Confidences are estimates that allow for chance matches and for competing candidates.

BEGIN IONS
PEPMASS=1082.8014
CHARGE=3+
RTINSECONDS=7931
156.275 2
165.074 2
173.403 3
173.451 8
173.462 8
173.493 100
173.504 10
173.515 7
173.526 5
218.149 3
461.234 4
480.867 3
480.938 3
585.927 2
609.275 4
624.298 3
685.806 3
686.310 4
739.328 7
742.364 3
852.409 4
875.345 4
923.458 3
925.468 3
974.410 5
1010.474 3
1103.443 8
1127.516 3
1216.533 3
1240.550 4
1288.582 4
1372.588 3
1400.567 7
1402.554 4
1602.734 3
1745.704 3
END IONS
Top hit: C[Carboxymethyl]HQYDGLVELATIC[Carboxymethyl]ALC[Carboxymethyl]NDSALDYNEAK (90%)
Molecular formula: C136H208N34O52S3; Precursor error: -0.5 ppm; Intensity explained: 26%
Fragment ions:
218.149,y2+
461.234,y4+
624.298,y5+
739.328,y6+
852.409,y7+
923.458,y8+
1010.474,y9+
1400.567,y12+
1745.704,y15+
875.345,b7+
974.410,b8+
1103.443,b9+
1216.533,b10+
685.806,b12-H2O++
686.310,b12-NH3++

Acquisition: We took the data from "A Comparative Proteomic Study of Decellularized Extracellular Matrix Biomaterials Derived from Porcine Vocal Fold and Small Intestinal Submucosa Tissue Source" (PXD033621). Sample origin: Sus scrofa. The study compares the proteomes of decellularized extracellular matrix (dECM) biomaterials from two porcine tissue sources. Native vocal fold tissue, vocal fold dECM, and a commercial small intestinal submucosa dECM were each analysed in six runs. Experimental condition: material: vocal fold; treatment: decellularized. The proteins underwent trypsin digestion. These spectra were measured on Orbitrap Fusion.